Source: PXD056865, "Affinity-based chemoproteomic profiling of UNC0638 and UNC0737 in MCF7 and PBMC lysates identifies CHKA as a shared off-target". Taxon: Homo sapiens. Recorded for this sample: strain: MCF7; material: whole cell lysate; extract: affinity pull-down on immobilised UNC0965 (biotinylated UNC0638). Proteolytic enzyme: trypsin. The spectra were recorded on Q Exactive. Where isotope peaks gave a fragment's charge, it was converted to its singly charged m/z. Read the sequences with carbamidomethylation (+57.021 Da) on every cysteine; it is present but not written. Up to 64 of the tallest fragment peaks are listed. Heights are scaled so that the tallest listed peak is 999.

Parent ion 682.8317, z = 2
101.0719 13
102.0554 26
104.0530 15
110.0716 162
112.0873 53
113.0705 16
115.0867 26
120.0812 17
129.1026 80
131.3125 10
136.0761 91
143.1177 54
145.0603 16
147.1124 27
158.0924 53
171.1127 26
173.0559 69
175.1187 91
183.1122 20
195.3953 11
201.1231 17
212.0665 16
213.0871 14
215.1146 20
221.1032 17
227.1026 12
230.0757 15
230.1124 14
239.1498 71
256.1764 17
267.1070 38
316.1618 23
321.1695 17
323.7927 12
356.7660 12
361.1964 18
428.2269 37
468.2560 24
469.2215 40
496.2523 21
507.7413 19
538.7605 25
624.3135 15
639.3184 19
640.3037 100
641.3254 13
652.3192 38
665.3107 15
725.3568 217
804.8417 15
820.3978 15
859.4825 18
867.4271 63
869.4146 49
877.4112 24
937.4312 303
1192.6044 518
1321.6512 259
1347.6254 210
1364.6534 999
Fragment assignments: 175.12 = y1, 496.25 = y4, 624.31 = y5, 725.36 = y6, 937.43 = y8, 469.22 = y8 2+, 1192.60 = y10, 173.06 = b1, 428.23 = b3, 640.30 = b5, 869.41 = b7, 158.09 = y1-NH3, 215.11 = y2-NH3, 316.16 = y3-NH3, 538.76 = y9-NH3 2+, 507.74 = b8-H2O 2+, 145.06 = a1, 1364.65 = parent, 213.09 = int(PD), 230.11 = int(TQ), 256.18 = int(VR), 468.26 = int(VRPD), 101.07 = immonium Q, 102.06 = immonium E, 112.09 = immonium R-NH3, 136.08 = immonium Y
Best hit: [Carbamyl]-EVRPDTQYTGR 80%
Precursor neutral mass: 1363.649 Da